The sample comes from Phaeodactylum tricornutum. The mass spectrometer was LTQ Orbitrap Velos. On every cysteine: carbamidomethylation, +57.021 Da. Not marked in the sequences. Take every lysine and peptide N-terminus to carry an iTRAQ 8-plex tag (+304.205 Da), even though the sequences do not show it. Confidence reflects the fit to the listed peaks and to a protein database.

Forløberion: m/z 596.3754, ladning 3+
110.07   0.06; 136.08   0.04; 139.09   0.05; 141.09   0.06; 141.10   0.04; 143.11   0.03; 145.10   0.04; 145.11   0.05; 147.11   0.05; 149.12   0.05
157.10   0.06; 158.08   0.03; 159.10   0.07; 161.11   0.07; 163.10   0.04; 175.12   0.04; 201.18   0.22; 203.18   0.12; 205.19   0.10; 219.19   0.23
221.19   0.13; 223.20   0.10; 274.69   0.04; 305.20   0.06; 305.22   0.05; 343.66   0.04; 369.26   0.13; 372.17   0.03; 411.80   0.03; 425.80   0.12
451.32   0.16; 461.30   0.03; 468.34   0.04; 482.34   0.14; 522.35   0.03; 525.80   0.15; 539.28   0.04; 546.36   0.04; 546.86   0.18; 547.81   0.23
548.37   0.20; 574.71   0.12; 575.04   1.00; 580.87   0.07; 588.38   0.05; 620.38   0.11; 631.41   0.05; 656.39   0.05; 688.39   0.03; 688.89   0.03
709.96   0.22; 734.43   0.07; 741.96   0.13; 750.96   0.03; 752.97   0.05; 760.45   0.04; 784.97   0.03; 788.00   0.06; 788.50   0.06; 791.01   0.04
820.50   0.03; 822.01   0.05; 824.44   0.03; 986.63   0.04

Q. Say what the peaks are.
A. 451.32 y1 +K, 548.37 y2 +P, 274.69 y2^2, 824.44 y4 +EM(ox), 369.26 b1^2 +K, 425.80 b2^2 +L, 482.34 b3^2 +L, 546.86 b4^2 +E, 620.38 b5^2 +M(ox), 631.41 y3-64, 760.45 y4-64, 986.63 y6-64, 575.04 prec-64^3, 305.22 tag ion

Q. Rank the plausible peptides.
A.
1) KLLEM(ox)PK (99%)

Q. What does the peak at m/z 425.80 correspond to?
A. You are looking at b2^2 at m/z 425.80, which corresponds to the first 2 residues (KL), charge 2+.